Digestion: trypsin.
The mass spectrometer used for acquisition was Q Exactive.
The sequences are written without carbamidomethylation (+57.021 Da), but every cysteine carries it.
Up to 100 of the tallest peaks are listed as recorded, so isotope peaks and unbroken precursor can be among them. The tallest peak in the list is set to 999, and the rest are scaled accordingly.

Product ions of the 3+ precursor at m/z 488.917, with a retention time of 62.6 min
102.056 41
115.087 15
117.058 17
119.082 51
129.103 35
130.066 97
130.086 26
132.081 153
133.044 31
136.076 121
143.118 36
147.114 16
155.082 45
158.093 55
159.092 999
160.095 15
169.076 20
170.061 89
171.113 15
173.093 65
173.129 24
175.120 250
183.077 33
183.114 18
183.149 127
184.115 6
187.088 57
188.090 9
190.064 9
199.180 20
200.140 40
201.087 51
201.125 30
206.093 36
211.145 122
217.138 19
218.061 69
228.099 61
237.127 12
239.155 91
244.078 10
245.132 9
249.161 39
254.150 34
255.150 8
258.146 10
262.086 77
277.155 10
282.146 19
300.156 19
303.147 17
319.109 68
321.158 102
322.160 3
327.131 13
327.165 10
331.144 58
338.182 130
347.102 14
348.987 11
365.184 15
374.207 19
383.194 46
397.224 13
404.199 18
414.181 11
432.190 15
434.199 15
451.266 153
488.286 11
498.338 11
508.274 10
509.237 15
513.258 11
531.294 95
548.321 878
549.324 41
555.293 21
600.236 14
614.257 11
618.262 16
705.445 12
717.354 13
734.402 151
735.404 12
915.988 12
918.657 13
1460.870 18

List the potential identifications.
{"EAVTCGLWPLYR": "99%"}

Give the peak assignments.
a1 at 102.056; Imm-C(cam) at 133.044; Imm-Y at 136.076; internal AV-28 at 143.118; y1-17 at 158.093; Imm-W at 159.092; Imm-W 13C at 160.095; internal AV at 171.113; a2 at 173.093; internal VT-28 at 173.129; y1 at 175.120; b2-18 at 183.077; internal VT-18 at 183.114; internal PL-28 at 183.149; internal VT-18 13C at 184.115; internal CG-28 at 190.064; b2 at 201.087; internal VT at 201.125; internal PL at 211.145; internal CG at 218.061; internal LY-28 at 249.161; internal TC at 262.086; internal LY at 277.155; b3-18 at 282.146; b3 at 300.156; internal TCG at 319.109; y2-17 at 321.158; y2-17 13C at 322.160; internal CGL at 331.144; y2 at 338.182; internal PLY at 374.207; b4-18 at 383.194; internal LWP at 397.224; internal AVTC at 432.190; y3 at 451.266; y4-17 at 531.294; y4 at 548.321; y4 13C at 549.324; b6 at 618.262; y5 at 734.402; y5 13C at 735.404

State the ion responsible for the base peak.
At m/z 159.092 the ion is Imm-W, which denotes the immonium ion of tryptophan.